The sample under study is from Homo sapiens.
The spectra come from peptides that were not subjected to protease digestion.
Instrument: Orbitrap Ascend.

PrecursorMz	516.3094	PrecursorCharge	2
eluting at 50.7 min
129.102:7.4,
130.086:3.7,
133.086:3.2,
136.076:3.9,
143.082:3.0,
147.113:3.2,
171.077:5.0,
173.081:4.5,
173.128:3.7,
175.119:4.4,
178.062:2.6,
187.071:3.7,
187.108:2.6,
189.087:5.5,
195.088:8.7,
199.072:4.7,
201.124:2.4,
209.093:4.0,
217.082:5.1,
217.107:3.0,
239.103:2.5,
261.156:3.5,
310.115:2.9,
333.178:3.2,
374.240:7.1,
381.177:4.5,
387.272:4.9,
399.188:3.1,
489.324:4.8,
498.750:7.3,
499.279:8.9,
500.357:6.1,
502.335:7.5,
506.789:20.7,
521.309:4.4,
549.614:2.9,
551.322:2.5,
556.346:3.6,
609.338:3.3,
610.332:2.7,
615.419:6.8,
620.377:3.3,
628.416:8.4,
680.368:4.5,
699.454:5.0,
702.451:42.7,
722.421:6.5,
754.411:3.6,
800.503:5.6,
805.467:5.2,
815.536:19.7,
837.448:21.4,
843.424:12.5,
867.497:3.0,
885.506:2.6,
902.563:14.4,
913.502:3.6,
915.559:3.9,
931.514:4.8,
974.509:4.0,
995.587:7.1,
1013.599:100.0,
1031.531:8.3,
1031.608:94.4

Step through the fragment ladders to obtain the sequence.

Converting the precursor at m/z 516.3094 (2+) to neutral mass gives 1030.604 Da.

y series, reading in from the C-terminus, initial value water plus a proton (19.018):
y1 147.113: +128.095 = K
y3 374.240: +227.127 = a gap that may be A + R, or L/I + N, or Q + V (this step gives no order)
y4 502.335: +128.095 = K
y5 615.419: +113.084 = L/I
y6 702.451: +87.032 = S
y7 815.536: +113.085 = L/I
y8 902.563: +87.027 = S
From the last y ion to the whole peptide (MH+): 129.05 = E

The b ions, taken from the N-terminus, build up from a proton (1.007):
b2 217.082: +216.075 = a gap that may be C + L/I, or D + T, or E + S (this step gives no order)
b? 885.506: +668.424 = an unassigned stretch
MH+ minus water minus the last b ion: 128.09 = K

Sequence with mass gaps: ESLSLK[gap 227.127]K. L stands for leucine or isoleucine, which have the same mass.

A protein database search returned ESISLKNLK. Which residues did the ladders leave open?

- NL: calculated 227.127, observed 227.127
Whole peptide: calculated 1030.602 Da, measured 1030.604.

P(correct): 99%
Marked peaks: 129.10 is y1-H2O, 130.09 is y1-NH3, 147.11 is y1, 189.09 is a2, 199.07 is b2-H2O, 217.08 is b2, 374.24 is y3, 399.19 is b4-H2O, 502.34 is y4, 615.42 is y5, 702.45 is y6, 754.41 is b7-H2O, 815.54 is y7, 867.50 is b8-H2O, 885.51 is b8, 902.56 is y8, 1031.61 is parent
Another precursor seems to contribute: ETTAQILVR (2+), giving 175.12 is y1, 387.27 is y3, 500.36 is y4, 628.42 is y5, 699.45 is y6, 800.50 is y7